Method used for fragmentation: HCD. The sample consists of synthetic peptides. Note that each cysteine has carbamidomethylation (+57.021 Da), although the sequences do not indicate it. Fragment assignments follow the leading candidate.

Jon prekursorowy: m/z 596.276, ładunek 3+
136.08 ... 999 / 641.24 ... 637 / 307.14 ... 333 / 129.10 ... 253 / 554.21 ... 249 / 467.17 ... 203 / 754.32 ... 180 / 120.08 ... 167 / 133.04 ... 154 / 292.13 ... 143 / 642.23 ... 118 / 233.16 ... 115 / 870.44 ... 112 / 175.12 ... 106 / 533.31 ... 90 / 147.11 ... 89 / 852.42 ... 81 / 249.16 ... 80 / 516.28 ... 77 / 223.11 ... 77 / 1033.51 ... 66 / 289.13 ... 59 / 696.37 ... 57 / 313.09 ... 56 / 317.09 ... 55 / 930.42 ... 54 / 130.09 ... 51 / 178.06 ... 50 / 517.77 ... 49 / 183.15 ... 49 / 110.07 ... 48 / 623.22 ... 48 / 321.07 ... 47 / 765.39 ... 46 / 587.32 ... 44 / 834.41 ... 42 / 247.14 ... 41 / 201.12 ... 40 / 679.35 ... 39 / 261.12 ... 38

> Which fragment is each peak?
129.10,y1-H2O+
130.09,y1-NH3+
133.04,imm. C(cam)
136.08,imm. Y
147.11,y1+
201.12,LS internal
289.13,y2-H2O+
292.13,YQ internal
307.14,y2+
321.07,CC internal
467.17,y3+
516.28,b4-NH3+
533.31,b4+
554.21,y4+
623.22,y5-H2O+
641.24,y5+
679.35,b5-NH3+
696.37,b5+
754.32,y6+
765.39,b6-H2O+
852.42,b7-H2O+
870.44,b7+

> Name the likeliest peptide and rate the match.
KLYQYSSYLSSCCK
Est. probability: 0.99

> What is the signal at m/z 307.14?
The peak at m/z 307.14 belongs to y2+, i.e. the last 2 residues (CK), charge 1+.

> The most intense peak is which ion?
At m/z 136.08: imm. Y, corresponding to the immonium ion of tyrosine.